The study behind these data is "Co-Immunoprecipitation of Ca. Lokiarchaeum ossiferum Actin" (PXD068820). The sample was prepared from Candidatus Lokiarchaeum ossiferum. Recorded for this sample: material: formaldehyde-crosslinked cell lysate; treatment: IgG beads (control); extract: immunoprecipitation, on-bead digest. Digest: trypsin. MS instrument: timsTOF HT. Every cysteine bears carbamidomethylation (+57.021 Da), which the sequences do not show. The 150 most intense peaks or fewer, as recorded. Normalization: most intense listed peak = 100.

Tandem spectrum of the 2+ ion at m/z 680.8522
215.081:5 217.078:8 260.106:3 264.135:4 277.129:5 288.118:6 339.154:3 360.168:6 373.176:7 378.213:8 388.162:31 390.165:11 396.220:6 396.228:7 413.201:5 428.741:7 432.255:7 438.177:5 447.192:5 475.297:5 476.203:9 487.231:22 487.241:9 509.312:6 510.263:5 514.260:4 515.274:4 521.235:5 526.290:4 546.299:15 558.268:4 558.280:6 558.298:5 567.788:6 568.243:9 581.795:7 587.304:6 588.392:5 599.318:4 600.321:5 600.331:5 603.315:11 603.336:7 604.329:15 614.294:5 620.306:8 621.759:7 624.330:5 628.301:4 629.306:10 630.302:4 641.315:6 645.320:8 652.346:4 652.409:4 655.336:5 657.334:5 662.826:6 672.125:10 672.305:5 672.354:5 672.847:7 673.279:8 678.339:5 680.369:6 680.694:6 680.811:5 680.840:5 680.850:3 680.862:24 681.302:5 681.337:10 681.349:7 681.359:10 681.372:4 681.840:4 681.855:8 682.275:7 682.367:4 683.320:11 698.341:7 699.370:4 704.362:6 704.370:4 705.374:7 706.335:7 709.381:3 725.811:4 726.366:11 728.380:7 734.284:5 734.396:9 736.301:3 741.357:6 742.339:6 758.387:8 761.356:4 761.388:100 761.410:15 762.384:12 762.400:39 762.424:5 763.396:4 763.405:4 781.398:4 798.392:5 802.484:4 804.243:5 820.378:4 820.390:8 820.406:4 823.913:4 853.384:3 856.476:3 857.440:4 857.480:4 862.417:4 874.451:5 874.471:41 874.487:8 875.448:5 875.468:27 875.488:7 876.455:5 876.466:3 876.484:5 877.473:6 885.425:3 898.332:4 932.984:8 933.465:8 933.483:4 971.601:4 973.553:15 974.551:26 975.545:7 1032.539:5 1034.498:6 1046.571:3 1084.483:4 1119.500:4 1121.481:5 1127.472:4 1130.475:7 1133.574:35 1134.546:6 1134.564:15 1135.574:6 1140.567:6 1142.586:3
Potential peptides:
* NICVIGTGNLGSR	99%
Mods: only the fixed ones; Formula: C55H97N19O19S; Calculated monoisotopic mass: 1359.6929 Da; Precursor error: -2.2 ppm; Explained intensity: 31%; Protein: Gfo/Idh/MocA-like oxidoreductase N-terminal domain-containing protein (NEF87_004344, A0ABY6I026); Position in protein: 4-16; Taxon: Candidatus Lokiarchaeum; Neutral mass: 1359.690 Da; Residues the ladder does not order: N1-I2, L10-R13
Marked peaks: 432.26 y(4), 546.30 y(5) +N, 603.32 y(6) +G, 704.37 y(7) +T, 761.39 y(8) +G, 874.47 y(9) +I, 973.55 y(10) +V, 1133.57 y(11) +C, 388.16 b(3) +NIC, 487.23 b(4) +V, 600.32 b(5) +I, 657.33 b(6) +G, 758.39 b(7) +T, 856.48 y(9)-18, 857.44 y(9)-17, 428.74 y(9)-18^2+, 558.28 y(11)-18^2+, 741.36 b(7)-17, 798.39 b(8)-17, 360.17 a(3), 672.35 precursor-17^2+, 680.85 precursor^2+, 875.47 y(9) isotope, 876.47 y(9) 2nd isotope